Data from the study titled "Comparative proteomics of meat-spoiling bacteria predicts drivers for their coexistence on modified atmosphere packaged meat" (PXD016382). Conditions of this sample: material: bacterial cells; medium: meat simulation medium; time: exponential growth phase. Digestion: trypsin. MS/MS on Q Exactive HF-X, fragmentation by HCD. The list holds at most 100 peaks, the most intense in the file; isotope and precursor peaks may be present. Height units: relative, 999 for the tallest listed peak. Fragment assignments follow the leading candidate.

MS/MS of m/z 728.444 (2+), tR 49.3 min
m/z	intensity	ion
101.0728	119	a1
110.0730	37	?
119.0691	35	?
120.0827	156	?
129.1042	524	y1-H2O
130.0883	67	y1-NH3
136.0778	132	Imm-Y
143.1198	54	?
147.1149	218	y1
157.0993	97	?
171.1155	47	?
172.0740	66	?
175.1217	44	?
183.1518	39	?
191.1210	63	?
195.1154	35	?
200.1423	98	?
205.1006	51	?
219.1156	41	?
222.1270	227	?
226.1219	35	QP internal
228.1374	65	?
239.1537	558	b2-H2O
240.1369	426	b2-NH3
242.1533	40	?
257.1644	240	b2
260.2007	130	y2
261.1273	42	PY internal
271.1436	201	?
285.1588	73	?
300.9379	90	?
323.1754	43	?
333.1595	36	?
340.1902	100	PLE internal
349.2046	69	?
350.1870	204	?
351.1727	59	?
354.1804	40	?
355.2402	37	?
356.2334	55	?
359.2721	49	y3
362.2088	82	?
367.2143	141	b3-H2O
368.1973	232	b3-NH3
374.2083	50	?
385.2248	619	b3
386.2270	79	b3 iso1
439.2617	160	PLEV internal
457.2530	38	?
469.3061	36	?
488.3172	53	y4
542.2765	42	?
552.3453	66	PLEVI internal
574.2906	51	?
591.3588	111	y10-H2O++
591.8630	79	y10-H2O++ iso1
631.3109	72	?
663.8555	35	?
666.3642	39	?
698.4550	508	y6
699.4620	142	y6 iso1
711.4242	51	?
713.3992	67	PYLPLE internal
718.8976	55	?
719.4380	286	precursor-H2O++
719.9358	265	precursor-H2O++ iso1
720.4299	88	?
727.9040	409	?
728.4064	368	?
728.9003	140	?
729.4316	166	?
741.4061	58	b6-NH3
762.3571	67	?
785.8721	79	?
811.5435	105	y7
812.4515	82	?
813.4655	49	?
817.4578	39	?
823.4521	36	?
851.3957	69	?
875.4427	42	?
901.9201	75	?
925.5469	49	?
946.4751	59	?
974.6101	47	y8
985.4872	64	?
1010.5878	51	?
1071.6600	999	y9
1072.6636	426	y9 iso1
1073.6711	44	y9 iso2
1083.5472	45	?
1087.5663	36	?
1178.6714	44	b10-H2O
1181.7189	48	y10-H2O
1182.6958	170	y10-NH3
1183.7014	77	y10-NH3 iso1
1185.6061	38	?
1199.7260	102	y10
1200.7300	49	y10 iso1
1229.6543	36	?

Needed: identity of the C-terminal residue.
Lysine (K).

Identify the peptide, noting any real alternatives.
QKQPYLPLEVIK, near certain, 99%

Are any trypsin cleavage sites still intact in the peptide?
It contains 1, located after K2.

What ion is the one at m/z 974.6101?
m/z 974.6101 is identified as y8, representing the last 8 residues (YLPLEVIK), charge 1+.

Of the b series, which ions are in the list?
b2 and b3.

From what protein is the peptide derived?
Teichoic acid ABC transporter ATP-binding protein (CNY62_01045, A0A1D2LZJ6, Brochothrix thermosphacta), residues 260 to 271; it is shared, with other genes numbering 1.